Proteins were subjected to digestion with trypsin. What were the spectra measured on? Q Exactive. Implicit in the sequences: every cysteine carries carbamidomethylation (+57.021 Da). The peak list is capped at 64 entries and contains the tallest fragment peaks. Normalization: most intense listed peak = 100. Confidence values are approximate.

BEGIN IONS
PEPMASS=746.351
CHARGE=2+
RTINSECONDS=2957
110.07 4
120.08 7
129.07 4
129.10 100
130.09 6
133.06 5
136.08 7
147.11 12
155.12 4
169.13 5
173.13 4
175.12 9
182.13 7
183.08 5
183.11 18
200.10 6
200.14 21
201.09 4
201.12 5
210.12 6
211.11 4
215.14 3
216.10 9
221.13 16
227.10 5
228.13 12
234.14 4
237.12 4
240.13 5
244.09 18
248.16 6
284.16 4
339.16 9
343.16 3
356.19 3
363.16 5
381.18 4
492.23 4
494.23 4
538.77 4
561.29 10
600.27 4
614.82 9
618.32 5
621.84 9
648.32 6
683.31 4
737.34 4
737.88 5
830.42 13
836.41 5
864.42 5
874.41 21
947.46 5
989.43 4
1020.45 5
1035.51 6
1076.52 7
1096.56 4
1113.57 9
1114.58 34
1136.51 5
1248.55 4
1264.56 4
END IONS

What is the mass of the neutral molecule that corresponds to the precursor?
1490.687 Da, where the mass equals 2 times (m/z − 1.00728).

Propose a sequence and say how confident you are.
QVQFDPESPETSK, 0.99

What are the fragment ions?
y1-H2O (129.10) | a2 (200.14) | y8 (874.41) | b2 (228.13) | y1 (147.11) | y5 (561.29) | b3-NH3 (339.16) | F immonium (120.08) | y1-NH3 (130.09) | y6 (648.32) | b2-H2O (210.12) | y10 (1136.51) | b2-NH3 (211.11) | y2 (234.14) | precursor-H2O²⁺ (737.34) | y9 (989.43) | b5-H2O (600.27) | y11 (1264.56) | b3 (356.19)